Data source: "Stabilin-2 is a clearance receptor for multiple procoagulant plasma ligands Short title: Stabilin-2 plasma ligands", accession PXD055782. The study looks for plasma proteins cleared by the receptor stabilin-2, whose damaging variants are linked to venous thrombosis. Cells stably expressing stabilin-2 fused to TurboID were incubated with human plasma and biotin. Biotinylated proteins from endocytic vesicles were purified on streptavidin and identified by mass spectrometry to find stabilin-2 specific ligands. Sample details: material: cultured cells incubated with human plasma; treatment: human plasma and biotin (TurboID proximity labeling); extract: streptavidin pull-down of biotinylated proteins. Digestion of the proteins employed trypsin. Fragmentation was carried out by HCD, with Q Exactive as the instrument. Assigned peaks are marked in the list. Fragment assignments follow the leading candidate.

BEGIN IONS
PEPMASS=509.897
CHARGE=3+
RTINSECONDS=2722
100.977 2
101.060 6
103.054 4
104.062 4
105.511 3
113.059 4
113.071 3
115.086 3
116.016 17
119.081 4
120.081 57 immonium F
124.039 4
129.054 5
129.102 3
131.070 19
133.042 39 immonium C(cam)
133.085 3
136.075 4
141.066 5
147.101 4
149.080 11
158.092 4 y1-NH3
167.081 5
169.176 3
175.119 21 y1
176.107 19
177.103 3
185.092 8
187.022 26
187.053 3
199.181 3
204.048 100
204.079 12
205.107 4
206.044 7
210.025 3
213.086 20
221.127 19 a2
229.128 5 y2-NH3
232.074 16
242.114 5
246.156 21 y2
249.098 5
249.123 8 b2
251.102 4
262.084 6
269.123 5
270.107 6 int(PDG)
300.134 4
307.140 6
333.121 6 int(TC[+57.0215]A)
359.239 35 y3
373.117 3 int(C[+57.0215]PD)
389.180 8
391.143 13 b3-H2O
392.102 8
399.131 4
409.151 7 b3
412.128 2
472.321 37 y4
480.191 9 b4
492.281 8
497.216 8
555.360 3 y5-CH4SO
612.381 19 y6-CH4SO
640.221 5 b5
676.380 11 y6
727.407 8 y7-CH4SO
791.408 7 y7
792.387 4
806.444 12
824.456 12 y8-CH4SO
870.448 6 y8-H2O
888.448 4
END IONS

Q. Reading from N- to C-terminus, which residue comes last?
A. Arginine [R].

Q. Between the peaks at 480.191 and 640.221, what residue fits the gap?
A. Delta = 160.030; match: cysteine (C) with carbamidomethylation (residue mass 160.031).

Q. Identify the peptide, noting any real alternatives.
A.
1) FTC[+57.0215]AC[+57.0215]PDGM[+15.9949]LLAR, 99%

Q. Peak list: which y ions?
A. y1, y2, y3, y4, y6 and y7.

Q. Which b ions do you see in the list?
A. b2, b3, b4 and b5.

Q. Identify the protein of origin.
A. Low-density lipoprotein receptor (LDLR, P01130), residues 694 to 706.

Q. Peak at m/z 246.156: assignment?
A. You are looking at y2 at m/z 246.156, which corresponds to the last 2 residues (AR), charge 1+.